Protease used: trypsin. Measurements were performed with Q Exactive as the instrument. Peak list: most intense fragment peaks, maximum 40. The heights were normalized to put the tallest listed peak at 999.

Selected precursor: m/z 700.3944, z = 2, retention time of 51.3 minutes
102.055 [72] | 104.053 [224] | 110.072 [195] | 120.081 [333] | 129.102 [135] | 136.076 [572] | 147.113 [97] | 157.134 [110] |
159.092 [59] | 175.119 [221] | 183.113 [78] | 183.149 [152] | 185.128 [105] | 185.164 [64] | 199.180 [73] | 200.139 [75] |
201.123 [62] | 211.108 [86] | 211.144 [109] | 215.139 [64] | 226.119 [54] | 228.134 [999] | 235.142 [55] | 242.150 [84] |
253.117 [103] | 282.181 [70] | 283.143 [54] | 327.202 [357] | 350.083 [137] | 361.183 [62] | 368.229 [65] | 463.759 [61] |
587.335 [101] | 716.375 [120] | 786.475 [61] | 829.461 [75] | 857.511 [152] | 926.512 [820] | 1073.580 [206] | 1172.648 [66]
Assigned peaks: {"imm. E": 102.055, "imm. M": 104.053, "imm. F": 120.081, "y1": 175.119, "internal PI-CO": 183.149, "a2": 200.139, "b2-NH3": 211.108, "internal PI": 211.144, "b2": 228.134, "internal APL": 282.181, "b3": 327.202, "y3-NH3": 368.229, "y8++": 463.759, "y5": 587.335, "y6": 716.375, "y7": 829.461, "y8": 926.512, "y9": 1073.580, "y10": 1172.648}
Top hit: LNVFPIEMAPLR (0.99)
Mods: none
Calculated monoisotopic mass: 1398.7693 Da
Mass error: +3.5 ppm
Explained intensity: 64%
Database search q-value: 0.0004